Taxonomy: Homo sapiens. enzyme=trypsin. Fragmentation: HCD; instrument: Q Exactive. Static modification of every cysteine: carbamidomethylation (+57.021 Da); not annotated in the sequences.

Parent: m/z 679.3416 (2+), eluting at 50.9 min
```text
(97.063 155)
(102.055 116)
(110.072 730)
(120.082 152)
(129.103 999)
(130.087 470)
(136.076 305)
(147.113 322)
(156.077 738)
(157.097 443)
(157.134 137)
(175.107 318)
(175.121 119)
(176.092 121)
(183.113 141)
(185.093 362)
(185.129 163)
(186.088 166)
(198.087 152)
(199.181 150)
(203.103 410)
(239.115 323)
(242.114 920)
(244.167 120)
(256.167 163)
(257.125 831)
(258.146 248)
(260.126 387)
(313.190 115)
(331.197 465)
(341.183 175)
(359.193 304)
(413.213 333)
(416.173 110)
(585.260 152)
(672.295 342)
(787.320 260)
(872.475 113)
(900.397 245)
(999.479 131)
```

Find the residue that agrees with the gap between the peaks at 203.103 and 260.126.
A residue mass of 57.021, that of glycine (G), matches the observed gap of 57.023.

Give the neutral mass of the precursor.
The neutral mass is 1356.669 Da, from (m/z − 1.00728) × 2.

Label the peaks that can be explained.
m/z 110.072: immonium H
m/z 129.103: int GV-CO
m/z 156.077: y1
m/z 157.097: int GV
m/z 175.107: a2
m/z 185.093: b2-H2O
m/z 203.103: b2
m/z 239.115: y2-H2O
m/z 242.114: b3-H2O
m/z 256.167: int GVV
m/z 257.125: y2
m/z 258.146: int TGV
m/z 260.126: b3
m/z 331.197: a4
m/z 341.183: b4-H2O
m/z 359.193: b4
m/z 413.213: y4
m/z 585.260: y6
m/z 672.295: y7
m/z 787.320: y8
m/z 900.397: y9
m/z 999.479: y10

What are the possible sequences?
TTGVVLDSGDGVTH [0.90]

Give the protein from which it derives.
Beta-centractin (ACTR1B, P42025), residues 153 to 166; the same sequence is also encoded elsewhere (other genes: 1).